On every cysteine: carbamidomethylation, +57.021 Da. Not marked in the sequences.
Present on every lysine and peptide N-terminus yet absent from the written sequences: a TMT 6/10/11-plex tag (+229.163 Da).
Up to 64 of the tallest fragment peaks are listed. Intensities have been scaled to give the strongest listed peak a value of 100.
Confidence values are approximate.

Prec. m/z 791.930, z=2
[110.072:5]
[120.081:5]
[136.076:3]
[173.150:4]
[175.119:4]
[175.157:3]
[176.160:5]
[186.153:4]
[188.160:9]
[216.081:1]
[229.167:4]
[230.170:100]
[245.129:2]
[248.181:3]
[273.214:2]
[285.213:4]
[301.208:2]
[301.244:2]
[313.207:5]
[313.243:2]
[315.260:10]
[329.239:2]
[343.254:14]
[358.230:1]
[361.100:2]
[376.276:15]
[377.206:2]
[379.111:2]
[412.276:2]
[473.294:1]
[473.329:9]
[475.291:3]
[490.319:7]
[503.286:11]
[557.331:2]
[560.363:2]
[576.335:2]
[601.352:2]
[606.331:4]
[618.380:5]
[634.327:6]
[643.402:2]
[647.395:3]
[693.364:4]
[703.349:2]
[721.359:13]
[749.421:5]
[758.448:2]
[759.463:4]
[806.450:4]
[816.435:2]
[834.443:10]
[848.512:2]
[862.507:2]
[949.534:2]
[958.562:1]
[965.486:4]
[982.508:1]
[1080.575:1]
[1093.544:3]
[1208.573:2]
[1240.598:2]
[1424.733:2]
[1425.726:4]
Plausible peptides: {"LCMSLMQNK": "confident"}
Monoisotopic mass: 1581.8447 Da
Matched intensity: 68%
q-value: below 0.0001
Protein match: 26S proteasome non-ATPase regulatory subunit 1 (Psmd1, Q3TXS7)
Location: 183-191
Measured neutral mass: 1581.845 Da
Order taken from the database: none
Fragment annotation:
* 230.170 = cleaved tag
* 315.260 = a1
* 343.254 = b1
* 361.100 = int. CMS-H2O
* 376.276 = y1
* 379.111 = int. CMS
* 473.294 = y2-NH3
* 475.291 = a2
* 490.319 = y2
* 503.286 = b2
* 601.352 = y3-NH3
* 606.331 = a3
* 618.380 = y3
* 634.327 = b3
* 693.364 = a4
* 703.349 = b4-H2O
* 721.359 = b4
* 749.421 = y4
* 806.450 = a5
* 816.435 = b5-H2O
* 834.443 = b5
* 862.507 = y5
* 949.534 = y6
* 965.486 = b6
* 1080.575 = y7
* 1093.544 = b7
* 1240.598 = y8

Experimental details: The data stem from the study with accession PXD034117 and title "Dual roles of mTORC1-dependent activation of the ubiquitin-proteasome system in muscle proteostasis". The sample is from Mus musculus. Conditions of this sample: material: skeletal muscle. Proteins were subjected to digestion with trypsin. Instrument used: Q Exactive HF.